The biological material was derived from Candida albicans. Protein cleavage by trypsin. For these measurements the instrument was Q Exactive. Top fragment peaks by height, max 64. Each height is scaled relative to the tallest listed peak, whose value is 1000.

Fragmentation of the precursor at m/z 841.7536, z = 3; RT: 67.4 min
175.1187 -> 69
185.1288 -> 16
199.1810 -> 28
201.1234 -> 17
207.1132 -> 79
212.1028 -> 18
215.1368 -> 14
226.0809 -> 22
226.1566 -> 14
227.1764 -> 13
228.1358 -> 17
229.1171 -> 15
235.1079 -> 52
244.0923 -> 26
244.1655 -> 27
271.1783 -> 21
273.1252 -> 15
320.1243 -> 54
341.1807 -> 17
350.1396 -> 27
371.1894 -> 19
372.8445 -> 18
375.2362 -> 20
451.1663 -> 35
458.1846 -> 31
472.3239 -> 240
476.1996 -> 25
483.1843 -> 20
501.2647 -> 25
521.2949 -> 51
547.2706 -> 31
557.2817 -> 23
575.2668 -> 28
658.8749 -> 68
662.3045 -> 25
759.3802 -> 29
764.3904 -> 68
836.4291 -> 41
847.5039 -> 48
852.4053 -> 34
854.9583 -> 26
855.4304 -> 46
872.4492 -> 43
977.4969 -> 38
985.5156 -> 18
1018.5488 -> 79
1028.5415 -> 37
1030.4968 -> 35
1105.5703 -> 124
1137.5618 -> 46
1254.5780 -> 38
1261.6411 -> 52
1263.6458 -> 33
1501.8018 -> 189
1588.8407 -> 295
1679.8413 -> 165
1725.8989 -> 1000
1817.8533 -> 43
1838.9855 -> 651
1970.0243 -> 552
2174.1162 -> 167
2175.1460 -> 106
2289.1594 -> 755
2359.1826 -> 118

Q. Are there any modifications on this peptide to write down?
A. None.

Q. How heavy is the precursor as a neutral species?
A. (m/z − 1.00728) × 3 = 2522.239 Da.

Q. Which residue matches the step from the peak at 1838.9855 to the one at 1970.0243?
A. It works out to 131.0388, which fits methionine (M) (residue mass 131.0405).

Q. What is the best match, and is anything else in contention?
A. YADGFMIHSGQPTRDFIDIAIR
ID confidence: 0.99
Alternative assignments: none

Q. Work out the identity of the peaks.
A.
1725.8989: y15
2289.1594: y20
1838.9855: y16
1970.0243: y17
1588.8407: y14
472.3239: y4
1501.8018: y13
2174.1162: y19
207.1132: a2
175.1187: y1
658.8749: y11^2+
320.1243: internal-DGF
235.1079: b2
847.5039: y7
451.1663: internal-DGFM
244.0923: internal-ADG
271.1783: y2-NH3
985.5156: y17^2+
201.1234: internal-ID-CO
185.1288: internal-IA
229.1171: internal-ID

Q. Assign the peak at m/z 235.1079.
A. The m/z 235.1079 peak is b2, meaning the first 2 residues (YA), charge 1+.